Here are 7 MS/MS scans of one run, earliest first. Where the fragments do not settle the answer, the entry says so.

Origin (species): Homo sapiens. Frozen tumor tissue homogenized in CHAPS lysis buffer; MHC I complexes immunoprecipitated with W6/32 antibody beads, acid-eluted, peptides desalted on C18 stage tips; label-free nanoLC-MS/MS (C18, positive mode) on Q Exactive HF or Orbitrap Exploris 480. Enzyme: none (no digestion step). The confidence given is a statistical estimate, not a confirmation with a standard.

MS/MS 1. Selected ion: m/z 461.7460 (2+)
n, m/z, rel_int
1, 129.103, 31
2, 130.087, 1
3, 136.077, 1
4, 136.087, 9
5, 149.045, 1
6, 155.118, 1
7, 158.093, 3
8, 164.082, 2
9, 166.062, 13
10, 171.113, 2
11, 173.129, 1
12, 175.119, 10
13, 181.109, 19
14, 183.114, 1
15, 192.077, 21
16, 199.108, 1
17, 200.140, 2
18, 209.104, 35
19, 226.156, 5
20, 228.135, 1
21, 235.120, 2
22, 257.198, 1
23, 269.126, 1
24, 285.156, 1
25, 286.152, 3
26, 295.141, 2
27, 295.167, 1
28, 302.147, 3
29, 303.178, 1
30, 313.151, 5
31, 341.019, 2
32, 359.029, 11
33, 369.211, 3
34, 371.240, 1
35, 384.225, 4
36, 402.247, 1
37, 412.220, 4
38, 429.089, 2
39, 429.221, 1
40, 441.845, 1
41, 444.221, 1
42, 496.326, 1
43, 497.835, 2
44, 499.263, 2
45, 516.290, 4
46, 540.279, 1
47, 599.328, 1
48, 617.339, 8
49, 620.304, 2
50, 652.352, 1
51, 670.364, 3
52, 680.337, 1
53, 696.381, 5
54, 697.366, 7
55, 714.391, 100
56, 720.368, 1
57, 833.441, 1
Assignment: AHPTNVQR [98%]
Labelled peaks:
- 158.093: y1-NH3
- 171.113: PT-CO internal
- 175.119: y1
- 181.109: a2
- 199.108: PT internal
- 200.140: VQ-CO internal
- 209.104: b2
- 228.135: VQ internal
- 235.120: HP internal
- 286.152: y2-NH3
- 295.141: PTN-H2O internal
- 302.147: b6-NH3^2+
- 303.178: y2
- 313.151: PTN internal
- 402.247: y3
- 412.220: PTNV internal
- 499.263: y4-NH3
- 516.290: y4
- 540.279: PTNVQ internal
- 599.328: y5-H2O
- 617.339: y5
- 696.381: y6-H2O
- 697.366: y6-NH3
- 714.391: y6
- 833.441: y7-H2O

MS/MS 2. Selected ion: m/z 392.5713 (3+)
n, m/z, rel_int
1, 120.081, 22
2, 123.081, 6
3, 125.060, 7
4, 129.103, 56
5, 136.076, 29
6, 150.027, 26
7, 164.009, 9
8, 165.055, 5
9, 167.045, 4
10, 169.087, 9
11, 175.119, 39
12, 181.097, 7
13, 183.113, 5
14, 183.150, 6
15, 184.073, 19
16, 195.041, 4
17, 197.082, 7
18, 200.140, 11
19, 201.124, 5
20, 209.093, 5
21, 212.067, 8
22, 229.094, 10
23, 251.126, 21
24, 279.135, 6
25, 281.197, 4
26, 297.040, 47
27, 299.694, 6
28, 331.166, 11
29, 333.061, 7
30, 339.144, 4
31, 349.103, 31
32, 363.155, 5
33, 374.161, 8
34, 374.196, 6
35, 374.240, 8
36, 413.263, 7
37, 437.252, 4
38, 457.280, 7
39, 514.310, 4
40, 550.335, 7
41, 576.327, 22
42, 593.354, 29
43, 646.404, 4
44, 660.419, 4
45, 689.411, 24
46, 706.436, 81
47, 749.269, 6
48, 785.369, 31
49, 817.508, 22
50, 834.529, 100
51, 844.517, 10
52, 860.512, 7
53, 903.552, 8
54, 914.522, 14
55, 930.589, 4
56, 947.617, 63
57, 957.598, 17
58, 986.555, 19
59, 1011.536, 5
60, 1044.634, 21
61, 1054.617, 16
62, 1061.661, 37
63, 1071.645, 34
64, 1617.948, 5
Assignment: NNIKLYVRR [99%]
Labelled peaks:
- 136.076: immonium Y
- 175.119: y1
- 212.067: b2-NH3
- 229.094: b2
- 413.263: y3-NH3
- 576.327: y4-NH3
- 593.354: y4
- 689.411: y5-NH3
- 706.436: y5
- 817.508: y6-NH3
- 834.529: y6
- 930.589: y7-NH3
- 947.617: y7
- 1044.634: y8-NH3
- 1061.661: y8

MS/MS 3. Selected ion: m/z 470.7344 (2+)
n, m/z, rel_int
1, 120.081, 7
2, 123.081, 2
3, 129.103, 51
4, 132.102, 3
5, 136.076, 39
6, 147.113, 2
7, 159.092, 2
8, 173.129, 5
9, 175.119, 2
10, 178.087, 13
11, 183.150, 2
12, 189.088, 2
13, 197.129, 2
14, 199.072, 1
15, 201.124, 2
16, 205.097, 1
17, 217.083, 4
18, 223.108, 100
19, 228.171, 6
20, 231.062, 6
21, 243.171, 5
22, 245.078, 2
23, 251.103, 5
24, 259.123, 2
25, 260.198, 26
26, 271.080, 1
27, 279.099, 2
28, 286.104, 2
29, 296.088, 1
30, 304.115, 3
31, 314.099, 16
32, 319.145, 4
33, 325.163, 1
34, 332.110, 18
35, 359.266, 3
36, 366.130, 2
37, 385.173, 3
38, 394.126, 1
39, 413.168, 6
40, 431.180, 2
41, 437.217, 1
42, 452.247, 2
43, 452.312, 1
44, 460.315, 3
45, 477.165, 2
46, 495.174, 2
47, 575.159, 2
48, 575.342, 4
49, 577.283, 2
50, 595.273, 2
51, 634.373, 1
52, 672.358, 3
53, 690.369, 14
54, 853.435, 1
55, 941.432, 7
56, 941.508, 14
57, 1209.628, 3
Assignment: SYDDTVKL [99%]
Labelled peaks:
- 132.102: y1
- 136.076: immonium Y
- 173.129: TV-CO internal
- 189.088: DT-CO internal
- 199.072: DT-H2O internal
- 201.124: TV internal
- 217.083: DT internal
- 223.108: a2
- 228.171: VK internal
- 231.062: DD internal
- 243.171: y2-NH3
- 251.103: b2
- 260.198: y2
- 279.099: YD internal
- 314.099: DDT-H2O internal
- 332.110: DDT internal
- 359.266: y3
- 366.130: b3
- 394.126: YDD internal
- 431.180: DDTV internal
- 460.315: y4
- 495.174: YDDT internal
- 575.342: y5
- 672.358: y6-H2O
- 690.369: y6
- 853.435: y7

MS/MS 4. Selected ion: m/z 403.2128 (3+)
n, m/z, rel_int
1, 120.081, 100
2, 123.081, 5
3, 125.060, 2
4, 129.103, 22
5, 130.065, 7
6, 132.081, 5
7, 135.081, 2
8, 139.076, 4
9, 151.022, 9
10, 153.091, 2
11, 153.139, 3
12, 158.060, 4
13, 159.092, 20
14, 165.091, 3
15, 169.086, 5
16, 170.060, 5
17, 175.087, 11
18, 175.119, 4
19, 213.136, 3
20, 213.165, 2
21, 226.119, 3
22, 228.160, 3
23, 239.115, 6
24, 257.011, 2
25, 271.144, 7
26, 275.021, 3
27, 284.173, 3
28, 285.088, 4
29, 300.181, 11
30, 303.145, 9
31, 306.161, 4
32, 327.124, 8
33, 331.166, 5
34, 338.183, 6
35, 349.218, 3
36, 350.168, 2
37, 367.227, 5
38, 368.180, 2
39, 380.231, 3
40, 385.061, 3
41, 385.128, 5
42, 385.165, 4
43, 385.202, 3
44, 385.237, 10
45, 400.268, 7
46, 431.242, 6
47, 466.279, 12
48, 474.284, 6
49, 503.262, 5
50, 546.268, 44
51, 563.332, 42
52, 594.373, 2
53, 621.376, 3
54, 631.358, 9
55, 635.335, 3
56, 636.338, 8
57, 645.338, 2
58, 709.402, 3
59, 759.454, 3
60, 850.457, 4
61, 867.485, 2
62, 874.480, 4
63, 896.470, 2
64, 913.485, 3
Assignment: FWDKKVTHF [85%]
Labelled peaks:
- 120.081: immonium F
- 159.092: immonium W
- 303.145: y2
- 306.161: a2
- 338.183: VTH internal
- 380.231: y6^2+
- 466.279: KVTH internal
- 503.262: y4
- 631.358: y5
- 759.454: y6
- 874.480: y7

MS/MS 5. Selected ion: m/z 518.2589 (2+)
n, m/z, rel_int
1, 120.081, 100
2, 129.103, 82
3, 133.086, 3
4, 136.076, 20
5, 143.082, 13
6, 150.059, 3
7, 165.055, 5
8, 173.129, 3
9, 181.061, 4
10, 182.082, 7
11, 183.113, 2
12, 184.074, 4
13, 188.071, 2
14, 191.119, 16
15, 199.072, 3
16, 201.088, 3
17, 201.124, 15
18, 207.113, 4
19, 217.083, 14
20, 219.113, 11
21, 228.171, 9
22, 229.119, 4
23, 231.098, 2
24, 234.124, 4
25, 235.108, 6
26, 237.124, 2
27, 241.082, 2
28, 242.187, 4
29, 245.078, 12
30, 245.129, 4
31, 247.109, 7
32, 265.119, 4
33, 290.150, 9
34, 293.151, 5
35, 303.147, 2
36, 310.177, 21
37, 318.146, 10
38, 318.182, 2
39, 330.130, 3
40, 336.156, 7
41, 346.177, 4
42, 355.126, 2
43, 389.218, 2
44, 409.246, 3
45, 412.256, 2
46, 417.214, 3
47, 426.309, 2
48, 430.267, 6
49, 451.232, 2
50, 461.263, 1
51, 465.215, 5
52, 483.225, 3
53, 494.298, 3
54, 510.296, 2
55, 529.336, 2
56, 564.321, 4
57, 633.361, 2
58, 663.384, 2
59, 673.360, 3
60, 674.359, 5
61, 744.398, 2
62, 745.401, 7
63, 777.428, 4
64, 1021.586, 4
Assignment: none found

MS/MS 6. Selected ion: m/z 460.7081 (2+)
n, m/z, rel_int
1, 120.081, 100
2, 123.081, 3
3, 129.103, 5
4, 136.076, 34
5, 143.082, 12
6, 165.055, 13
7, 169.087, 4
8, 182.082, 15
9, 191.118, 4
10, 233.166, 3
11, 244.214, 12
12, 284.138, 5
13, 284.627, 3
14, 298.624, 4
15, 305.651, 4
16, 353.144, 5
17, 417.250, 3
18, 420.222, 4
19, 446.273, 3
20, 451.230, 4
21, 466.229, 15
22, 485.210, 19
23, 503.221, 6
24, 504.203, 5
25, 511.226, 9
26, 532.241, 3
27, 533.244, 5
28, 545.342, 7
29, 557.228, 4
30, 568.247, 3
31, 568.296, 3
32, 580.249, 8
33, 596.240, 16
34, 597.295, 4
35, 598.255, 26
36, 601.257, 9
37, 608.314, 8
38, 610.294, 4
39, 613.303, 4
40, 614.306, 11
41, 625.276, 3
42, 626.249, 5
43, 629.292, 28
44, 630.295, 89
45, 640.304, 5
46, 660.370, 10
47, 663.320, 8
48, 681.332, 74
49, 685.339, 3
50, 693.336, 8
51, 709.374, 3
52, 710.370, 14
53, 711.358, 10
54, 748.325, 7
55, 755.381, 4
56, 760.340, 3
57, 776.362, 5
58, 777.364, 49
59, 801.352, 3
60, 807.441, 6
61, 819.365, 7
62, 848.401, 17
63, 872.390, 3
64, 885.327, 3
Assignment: none found

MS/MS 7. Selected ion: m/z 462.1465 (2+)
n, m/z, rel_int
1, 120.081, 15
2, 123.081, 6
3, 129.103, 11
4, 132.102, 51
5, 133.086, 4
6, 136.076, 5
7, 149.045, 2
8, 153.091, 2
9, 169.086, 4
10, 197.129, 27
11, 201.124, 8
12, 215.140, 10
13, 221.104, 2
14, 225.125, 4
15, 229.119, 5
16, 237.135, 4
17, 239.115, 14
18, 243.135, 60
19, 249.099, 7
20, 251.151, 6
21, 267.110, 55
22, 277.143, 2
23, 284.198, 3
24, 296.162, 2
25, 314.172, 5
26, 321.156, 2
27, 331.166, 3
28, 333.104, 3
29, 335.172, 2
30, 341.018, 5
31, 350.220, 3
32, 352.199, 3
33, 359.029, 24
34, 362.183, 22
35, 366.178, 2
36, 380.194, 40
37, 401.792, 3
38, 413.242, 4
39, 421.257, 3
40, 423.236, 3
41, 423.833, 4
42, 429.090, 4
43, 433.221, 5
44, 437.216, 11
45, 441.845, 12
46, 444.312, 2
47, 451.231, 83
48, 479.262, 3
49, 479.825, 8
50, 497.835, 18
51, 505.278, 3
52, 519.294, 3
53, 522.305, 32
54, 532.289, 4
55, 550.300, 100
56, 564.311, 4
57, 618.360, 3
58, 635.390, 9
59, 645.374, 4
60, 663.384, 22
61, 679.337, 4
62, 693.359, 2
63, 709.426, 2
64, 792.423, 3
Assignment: unknown